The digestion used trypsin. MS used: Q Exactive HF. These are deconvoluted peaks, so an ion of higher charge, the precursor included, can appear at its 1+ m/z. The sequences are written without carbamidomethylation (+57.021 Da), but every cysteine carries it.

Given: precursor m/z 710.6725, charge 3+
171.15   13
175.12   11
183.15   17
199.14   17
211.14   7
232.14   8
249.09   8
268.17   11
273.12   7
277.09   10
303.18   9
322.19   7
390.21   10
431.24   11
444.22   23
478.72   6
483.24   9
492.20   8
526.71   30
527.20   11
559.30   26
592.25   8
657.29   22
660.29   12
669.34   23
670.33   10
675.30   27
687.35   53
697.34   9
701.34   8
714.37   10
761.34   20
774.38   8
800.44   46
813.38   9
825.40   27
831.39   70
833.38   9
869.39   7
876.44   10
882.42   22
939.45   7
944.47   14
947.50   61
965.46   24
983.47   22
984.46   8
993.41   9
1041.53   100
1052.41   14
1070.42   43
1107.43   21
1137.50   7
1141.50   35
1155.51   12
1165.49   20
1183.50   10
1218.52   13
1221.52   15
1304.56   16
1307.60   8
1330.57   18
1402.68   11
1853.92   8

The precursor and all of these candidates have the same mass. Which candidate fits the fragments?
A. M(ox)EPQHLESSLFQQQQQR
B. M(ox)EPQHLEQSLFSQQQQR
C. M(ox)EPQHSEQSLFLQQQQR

Answer: C

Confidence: almost certain, 99%
Fragment ions: y1 (175.12) | a2 (249.09) | b2 (277.09) | y2 (303.18) | y3 (431.24) | b8(2+) (492.20) | b9-18(2+) (526.71) | b9-17(2+) (527.20) | y4 (559.30) | b10(2+) (592.25) | y5-17 (670.33) | y5 (687.35) | y6 (800.44) | y7 (947.50) | y16-17(2+) (983.47) | b9-18 (1052.41) | b9 (1070.42) | a10 (1155.51) | b10-18 (1165.49) | b10 (1183.50) | b11 (1330.57) | y15 (1853.92)